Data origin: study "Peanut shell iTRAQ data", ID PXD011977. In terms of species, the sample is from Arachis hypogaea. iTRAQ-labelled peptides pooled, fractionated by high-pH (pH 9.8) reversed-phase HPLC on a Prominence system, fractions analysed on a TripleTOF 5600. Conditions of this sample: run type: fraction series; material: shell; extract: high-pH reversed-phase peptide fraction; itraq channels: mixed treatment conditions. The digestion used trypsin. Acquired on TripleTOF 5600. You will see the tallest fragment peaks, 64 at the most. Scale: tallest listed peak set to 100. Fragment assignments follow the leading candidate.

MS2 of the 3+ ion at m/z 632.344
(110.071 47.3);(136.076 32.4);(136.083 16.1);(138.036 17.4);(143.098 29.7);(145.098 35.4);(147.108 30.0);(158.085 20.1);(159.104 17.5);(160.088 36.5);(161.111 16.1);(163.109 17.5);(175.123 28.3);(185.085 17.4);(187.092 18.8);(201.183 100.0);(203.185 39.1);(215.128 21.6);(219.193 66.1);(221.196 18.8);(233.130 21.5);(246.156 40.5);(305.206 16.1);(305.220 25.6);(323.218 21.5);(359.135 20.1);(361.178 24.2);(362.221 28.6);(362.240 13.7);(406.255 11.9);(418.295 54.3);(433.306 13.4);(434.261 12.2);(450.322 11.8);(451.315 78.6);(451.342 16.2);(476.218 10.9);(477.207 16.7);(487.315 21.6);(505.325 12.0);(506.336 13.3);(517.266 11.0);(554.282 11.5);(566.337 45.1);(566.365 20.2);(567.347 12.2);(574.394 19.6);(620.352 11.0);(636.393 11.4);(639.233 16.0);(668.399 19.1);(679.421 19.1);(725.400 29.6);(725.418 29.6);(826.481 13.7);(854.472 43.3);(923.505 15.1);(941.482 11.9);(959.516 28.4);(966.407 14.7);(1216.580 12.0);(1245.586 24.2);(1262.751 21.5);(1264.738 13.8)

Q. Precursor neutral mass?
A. 1894.010 Da, found by subtracting 1.00728 from the m/z and multiplying the difference by 3.

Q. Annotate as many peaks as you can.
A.
m/z 451.32: y1+ +K[iTRAQ8plex]
m/z 566.34: y2+ +D
m/z 679.42: y3+ +L
m/z 826.48: y4+ +M[Oxidation]
m/z 418.30: b1+ +[iTRAQ8plex]-L
m/z 505.33: b2+ +S
m/z 668.40: b3+ +Y
m/z 725.42: b4+ +G
m/z 854.47: b5+ +E
m/z 941.48: b6+ +S
m/z 1216.58: b8+ +QM[Oxidation]
m/z 433.31: y1-H2O+
m/z 487.32: b2-H2O+
m/z 476.22: int. SQM[Oxidation]L
m/z 136.08: immonium Y

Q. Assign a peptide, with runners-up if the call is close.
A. [iTRAQ8plex]-LSYGESQM[Oxidation]LDK[iTRAQ8plex], probability 99%

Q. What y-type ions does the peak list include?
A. y1, y2, y3 and y4.

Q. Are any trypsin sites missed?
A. The peptide contains none.